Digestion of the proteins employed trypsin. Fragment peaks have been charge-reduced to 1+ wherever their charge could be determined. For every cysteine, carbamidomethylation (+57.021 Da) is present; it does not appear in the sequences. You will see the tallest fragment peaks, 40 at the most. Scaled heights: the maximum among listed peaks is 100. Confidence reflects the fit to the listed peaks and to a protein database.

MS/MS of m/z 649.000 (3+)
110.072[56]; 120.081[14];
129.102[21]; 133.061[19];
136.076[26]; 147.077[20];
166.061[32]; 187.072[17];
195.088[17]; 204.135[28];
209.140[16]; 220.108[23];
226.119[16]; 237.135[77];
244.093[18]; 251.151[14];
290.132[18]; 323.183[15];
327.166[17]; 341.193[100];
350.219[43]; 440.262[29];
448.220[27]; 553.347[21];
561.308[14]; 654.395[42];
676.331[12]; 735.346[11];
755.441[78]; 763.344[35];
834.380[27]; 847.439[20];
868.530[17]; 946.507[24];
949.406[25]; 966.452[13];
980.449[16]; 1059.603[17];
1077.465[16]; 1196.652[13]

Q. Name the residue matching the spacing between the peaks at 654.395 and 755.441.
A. Observed difference: 101.046. Matching residue: threonine (T). Residue mass: 101.048.

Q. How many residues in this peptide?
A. 17 amino acid residues.

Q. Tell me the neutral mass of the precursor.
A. By the relation M = (m/z − 1.00728) × 3, M is 1943.978 Da.

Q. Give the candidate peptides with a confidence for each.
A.
  YPQTCLADQLTTLVHGK [confident]

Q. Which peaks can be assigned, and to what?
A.
ion	m/z
y2	204.14
y3	341.19
y4	440.26
y5	553.35
y6	654.40
y7	755.44
y8	868.53
b6	763.34
b7	834.38
b8	949.41
b9	1077.47
y1-H2O	129.10
y3-H2O	323.18
a6	735.35
internal AD	187.07
internal HG	195.09
internal VH-CO	209.14
internal PQ	226.12
internal VH	237.14
internal DQ	244.09
internal PQT	327.17
internal LVH	350.22
immonium H	110.07
immonium Y	136.08